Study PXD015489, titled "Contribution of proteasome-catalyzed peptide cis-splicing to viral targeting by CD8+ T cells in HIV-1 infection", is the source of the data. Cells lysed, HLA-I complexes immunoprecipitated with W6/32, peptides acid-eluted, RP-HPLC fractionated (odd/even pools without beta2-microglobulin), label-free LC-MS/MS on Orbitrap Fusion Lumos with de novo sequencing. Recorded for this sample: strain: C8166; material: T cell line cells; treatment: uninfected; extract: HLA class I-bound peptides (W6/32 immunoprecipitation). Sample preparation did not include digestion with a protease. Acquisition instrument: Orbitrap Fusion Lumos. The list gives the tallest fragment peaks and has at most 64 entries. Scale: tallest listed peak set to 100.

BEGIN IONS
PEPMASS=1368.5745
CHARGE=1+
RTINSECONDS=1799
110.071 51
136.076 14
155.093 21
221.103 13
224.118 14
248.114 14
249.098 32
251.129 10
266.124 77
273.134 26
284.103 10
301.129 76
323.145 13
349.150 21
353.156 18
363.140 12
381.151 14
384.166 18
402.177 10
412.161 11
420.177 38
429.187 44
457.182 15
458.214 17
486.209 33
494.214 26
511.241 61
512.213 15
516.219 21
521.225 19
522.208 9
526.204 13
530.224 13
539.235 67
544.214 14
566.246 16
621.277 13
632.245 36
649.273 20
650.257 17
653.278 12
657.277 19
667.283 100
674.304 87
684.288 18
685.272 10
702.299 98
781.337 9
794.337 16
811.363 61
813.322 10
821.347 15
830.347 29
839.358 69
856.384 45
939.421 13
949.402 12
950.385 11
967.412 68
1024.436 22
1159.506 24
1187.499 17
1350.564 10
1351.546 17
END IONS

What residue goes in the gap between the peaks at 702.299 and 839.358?
The residue mass of histidine (H) is 137.059, which matches the gap of 137.059.

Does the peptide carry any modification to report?
No modification to report.

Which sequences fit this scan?
WSQHYHQGYY (secure, 99%)

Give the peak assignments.
110.07 = Imm-H, 136.08 = Imm-Y, 323.15 = int HQG, 349.15 = int QGY, 353.16 = int SQH, 402.18 = b3+, 429.19 = int QHY, 486.21 = int YHQG, 511.24 = a4+, 512.21 = y4-H2O+, 516.22 = int SQHY, 530.22 = y4+, 539.24 = b4+, 566.25 = int QHYH, 650.26 = y5-NH3+, 667.28 = y5+, 674.30 = a5+, 684.29 = b5-H2O+, 685.27 = b5-NH3+, 702.30 = b5+, 811.36 = a6+, 813.32 = y6-NH3+, 821.35 = b6-H2O+, 830.35 = y6+, 839.36 = b6+, 939.42 = a7+, 949.40 = b7-H2O+, 950.39 = b7-NH3+, 967.41 = b7+, 1024.44 = b8+, 1159.51 = a9+, 1187.50 = b9+, 1350.56 = precursor-H2O+, 1351.55 = precursor-NH3+

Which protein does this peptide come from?
Heterogeneous nuclear ribonucleoprotein U (HNRNPU, Q00839), residues 816 to 825.

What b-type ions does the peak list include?
b3, b4, b5, b6, b7, b8 and b9.

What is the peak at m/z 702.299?
The signal at m/z 702.299 is annotated b5+: the first 5 residues (WSQHY), charge 1+.

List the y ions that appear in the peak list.
y4, y5 and y6.